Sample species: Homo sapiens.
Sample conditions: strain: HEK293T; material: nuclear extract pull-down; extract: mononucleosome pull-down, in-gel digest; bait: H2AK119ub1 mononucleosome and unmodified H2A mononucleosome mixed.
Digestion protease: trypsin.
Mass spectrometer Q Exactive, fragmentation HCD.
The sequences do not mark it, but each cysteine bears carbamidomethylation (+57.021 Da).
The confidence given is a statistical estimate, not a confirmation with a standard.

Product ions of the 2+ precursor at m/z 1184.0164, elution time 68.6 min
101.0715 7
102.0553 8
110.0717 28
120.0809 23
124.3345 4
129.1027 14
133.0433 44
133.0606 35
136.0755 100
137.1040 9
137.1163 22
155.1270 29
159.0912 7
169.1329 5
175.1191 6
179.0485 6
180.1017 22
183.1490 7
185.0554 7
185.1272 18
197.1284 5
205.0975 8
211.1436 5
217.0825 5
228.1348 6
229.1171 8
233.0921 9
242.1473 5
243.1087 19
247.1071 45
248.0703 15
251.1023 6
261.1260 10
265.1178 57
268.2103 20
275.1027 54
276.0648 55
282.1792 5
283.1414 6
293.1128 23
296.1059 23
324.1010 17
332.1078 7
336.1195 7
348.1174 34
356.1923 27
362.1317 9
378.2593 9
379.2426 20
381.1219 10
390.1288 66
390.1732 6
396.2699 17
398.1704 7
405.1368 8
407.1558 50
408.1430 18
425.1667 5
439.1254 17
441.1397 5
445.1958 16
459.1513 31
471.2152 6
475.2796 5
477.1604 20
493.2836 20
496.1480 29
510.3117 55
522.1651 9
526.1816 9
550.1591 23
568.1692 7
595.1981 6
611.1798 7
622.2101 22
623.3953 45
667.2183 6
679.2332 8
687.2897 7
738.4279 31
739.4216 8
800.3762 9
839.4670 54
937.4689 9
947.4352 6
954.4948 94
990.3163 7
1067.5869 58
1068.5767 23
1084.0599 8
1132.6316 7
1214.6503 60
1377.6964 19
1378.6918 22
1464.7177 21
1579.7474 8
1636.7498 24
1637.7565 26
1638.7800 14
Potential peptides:
  EYDCYGDSYFIDTDLNQLK(+8) [0.99]
Modifications: a heavy SILAC label on K19 | Precursor mass error: +1.8 ppm | Intensity explained: 67% | Protein match: DNA ligase 4 (LIG4, P49917) | Protein positions: 757-775 | Protein's organism: Homo sapiens | Measured neutral mass: 2366.018 Da | Order taken from the database: E1-Y2, Y5-G6, D7-S8
Peak labels: 155.1270: y1, 268.2103: y2, 396.2699: y3, 510.3117: y4, 623.3953: y5, 738.4279: y6, 839.4670: y7, 954.4948: y8, 1067.5869: y9, 1214.6503: y10, 1377.6964: y11, 1579.7474: y13, 293.1128: b2, 408.1430: b3, 568.1692: b4, 990.3163: b8, 137.1163: y1-H2O, 378.2593: y3-H2O, 379.2426: y3-NH3, 493.2836: y4-NH3, 937.4689: y8-NH3, 275.1027: b2-H2O, 390.1288: b3-H2O, 550.1591: b4-H2O, 102.0553: a1, 265.1178: a2, 217.0825: internal DT, 228.1348: internal LN, 229.1171: internal ID, 233.0921: internal SY-H2O, 242.1473: internal QL, 243.1087: internal NQ, 248.0703: internal DC-CO, 251.1023: internal SY, 276.0648: internal DC, 296.1059: internal CY-CO, 324.1010: internal CY, 332.1078: internal DTD, 336.1195: internal YGD, 356.1923: internal LNQ, 381.1219: internal CYG, 398.1704: internal SYF, 439.1254: internal YDC, 445.1958: internal IDTD, 471.2152: internal DLNQ, 496.1480: internal DCYG, 101.0715: imm. Q, 120.0809: imm. F, 133.0433: imm. C(cam), 136.0755: imm. Y, 1378.6918: y11 13C